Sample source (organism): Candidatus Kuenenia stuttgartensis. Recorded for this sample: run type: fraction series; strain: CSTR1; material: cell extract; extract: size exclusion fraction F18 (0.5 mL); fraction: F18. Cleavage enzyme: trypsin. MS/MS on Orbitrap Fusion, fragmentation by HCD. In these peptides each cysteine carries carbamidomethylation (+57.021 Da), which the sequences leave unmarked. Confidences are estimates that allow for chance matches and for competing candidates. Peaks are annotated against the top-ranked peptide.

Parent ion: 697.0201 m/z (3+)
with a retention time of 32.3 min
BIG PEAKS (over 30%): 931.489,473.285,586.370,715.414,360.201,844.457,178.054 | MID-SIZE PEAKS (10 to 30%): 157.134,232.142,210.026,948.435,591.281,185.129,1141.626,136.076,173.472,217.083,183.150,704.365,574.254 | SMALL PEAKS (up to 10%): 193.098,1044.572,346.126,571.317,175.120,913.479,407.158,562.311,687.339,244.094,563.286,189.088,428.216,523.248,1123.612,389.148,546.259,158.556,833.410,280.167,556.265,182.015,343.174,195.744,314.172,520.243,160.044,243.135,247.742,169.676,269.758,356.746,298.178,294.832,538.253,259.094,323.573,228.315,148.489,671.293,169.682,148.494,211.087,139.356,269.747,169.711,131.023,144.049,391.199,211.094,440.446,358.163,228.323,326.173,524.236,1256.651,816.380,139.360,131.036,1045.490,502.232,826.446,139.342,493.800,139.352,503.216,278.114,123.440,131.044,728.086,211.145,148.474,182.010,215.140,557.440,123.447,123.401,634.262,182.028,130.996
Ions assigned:
175.120	y1
232.142	y2
360.201	y3
473.285	y4
586.370	y5
715.414	y6
844.457	y7
931.489	y8
1044.572	y9
1141.626	y10
571.317	y10++
1256.651	y11
185.129	b2
314.172	b3
428.216	b4
591.281	b5
704.365	b6
833.410	b7
948.435	b8
1045.490	b9
343.174	y3-NH3
826.446	y7-H2O
913.479	y8-H2O
1123.612	y10-H2O
562.311	y10-H2O++
574.254	b5-NH3
687.339	b6-NH3
816.380	b7-NH3
157.134	a2
563.286	a5
183.150	internal PL-CO
189.088	internal SE-CO
211.145	internal PL
215.140	internal IE-CO
217.083	internal SE
243.135	internal IE
244.094	internal EN
259.094	internal EE
278.114	internal NY
280.167	internal PLS-H2O
298.178	internal PLS
326.173	internal DPL
346.126	internal SEE
358.163	internal LED
389.148	internal ENY-H2O
391.199	internal NYL
407.158	internal ENY
520.243	internal IENY
556.265	internal PLSEE
136.076	immonium Y
Candidate: AIENYLEDPLSEEILQGR
Reliability: 0.99
Mods: none; Chemical formula: C91H145N23O33; Calculated monoisotopic mass: 2088.0375 Da; Error: +0.5 ppm; Cleavages seen: 16 of 17; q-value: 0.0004; Neutral mass: 2088.038 Da